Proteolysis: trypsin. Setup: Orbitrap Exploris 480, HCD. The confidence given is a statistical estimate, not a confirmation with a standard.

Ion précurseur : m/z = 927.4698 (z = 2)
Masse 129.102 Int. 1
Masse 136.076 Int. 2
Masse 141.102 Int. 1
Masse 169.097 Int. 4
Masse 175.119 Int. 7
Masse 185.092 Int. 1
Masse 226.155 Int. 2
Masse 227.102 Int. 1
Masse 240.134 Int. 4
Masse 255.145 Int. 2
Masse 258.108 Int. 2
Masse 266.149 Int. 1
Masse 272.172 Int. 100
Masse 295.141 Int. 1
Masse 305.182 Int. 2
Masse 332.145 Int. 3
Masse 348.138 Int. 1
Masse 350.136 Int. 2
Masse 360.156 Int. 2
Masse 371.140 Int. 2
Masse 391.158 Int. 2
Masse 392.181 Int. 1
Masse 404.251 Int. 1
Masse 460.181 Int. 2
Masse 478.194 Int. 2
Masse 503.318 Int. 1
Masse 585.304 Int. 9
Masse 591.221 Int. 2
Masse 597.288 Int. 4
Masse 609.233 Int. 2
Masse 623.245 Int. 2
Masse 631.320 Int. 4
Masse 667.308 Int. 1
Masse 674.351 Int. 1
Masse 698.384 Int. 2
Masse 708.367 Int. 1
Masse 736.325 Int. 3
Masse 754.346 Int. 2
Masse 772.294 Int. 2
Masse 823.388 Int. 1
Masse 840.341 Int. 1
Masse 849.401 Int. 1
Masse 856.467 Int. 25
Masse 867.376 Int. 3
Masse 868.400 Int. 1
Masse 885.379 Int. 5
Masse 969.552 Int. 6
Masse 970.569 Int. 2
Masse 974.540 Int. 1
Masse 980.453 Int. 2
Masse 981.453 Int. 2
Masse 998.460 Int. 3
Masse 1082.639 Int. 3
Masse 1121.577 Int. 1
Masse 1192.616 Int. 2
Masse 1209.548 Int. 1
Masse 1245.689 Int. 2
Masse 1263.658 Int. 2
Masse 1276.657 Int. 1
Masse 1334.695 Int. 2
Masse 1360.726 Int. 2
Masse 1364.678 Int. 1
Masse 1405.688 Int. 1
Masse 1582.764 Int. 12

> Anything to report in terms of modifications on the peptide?
No, nothing to report.

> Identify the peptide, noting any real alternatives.
MSFGADYLIPKPFDPR (confidence 99%)

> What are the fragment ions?
ion	m/z
y1 +R	175.119
y2 +P	272.172
y5 +PFD	631.320
y7 +PK	856.467
y8 +I	969.552
y9 +L	1082.639
y10 +Y	1245.689
y11 +D	1360.726
b6	609.233
b7 +Y	772.294
b8 +L	885.379
b9 +I	998.460
b14	1582.764
y2-NH3	255.145
b3-H2O	348.138
b6-H2O	591.221
b8-H2O	867.376
b9-H2O	980.453
int(PK)	226.155
int(ADY)	350.136
int(PFD)	360.156
int(DYL)	392.181
int(PKPFD)	585.304
imm. Y	136.076
b9-H2O M+1	981.453

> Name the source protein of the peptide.
Malate dehydrogenase (Oxaloacetate-decarboxylating) (NADP(+))., Phosphate acetyltransferase (Pden_2224, A1B472), residues 375 to 390.

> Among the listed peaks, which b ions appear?
b6, b7, b8, b9 and b14.

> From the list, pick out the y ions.
y1, y2, y5, y7, y8, y9, y10 and y11.

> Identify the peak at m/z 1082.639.
The ion y9 accounts for m/z 1082.639: the last 9 residues (LIPKPFDPR), charge 1+.